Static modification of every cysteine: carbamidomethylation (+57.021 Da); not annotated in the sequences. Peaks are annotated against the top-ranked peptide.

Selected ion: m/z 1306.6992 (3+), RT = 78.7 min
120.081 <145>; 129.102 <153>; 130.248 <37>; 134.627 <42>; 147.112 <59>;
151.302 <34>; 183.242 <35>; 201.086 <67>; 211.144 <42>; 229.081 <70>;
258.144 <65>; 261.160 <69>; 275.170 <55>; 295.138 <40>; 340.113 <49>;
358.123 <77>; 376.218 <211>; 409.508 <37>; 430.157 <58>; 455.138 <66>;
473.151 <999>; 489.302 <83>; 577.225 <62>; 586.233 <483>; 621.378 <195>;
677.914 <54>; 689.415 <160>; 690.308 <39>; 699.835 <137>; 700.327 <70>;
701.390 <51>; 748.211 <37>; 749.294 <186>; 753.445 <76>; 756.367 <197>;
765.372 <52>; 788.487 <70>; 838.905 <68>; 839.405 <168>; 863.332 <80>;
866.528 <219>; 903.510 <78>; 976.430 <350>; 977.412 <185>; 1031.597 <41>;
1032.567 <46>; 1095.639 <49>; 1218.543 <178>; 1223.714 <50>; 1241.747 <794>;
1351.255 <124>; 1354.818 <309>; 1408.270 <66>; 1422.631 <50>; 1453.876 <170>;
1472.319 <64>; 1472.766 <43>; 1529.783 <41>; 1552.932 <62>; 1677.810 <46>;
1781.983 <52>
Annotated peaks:
* 147.112 = y(1)
* 275.170 = y(2)
* 376.218 = y(3)
* 489.302 = y(4)
* 689.415 = y(6)
* 788.487 = y(7)
* 903.510 = y(8)
* 1031.597 = y(9)
* 1241.747 = y(11)
* 621.378 = y(11)++
* 1354.818 = y(12)
* 677.914 = y(12)++
* 1453.876 = y(13)
* 229.081 = b(2)
* 358.123 = b(3)
* 473.151 = b(4)
* 586.233 = b(5)
* 749.294 = b(6)
* 863.332 = b(7)
* 976.430 = b(8)
* 1218.543 = b(10)
* 765.372 = b(13)++
* 838.905 = b(14)++
* 129.102 = y(1)-H2O
* 258.144 = y(2)-NH3
* 1223.714 = y(11)-H2O
* 340.113 = b(3)-H2O
* 455.138 = b(4)-H2O
* 699.835 = b(12)-H2O++
* 700.327 = b(12)-NH3++
* 756.367 = b(13)-H2O++
* 201.086 = a(2)
* 211.144 = int(IP)
* 261.160 = int(LF)
* 430.157 = int(AEND)
* 120.081 = immonium F
Best candidate: (+26)-DSEDIYNLKNPTLFIFAENDVVIPLKDVSLLTQK [good, 90%]
PTMs: an acetaldehyde adduct on the N-terminus
Monoisotopic mass: 3917.0714 Da
Error: +1.1 ppm
Bond coverage: 21 of 33
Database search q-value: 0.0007
Protein: Carboxymethylenebutenolidase homolog (CMBL, Q96DG6)
Residues: 160-193
Order not shown by the fragments: D1-S2, K9-N10, P11-L13, I15-V21, P24-L25, S29-L30

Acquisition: The sample was obtained from Homo sapiens. Experimental condition: run type: fraction series; material: kidney cortex biopsy, pooled; fraction: gel slice 19. Proteins were cut into peptides with trypsin. Instrument = Q Exactive HF.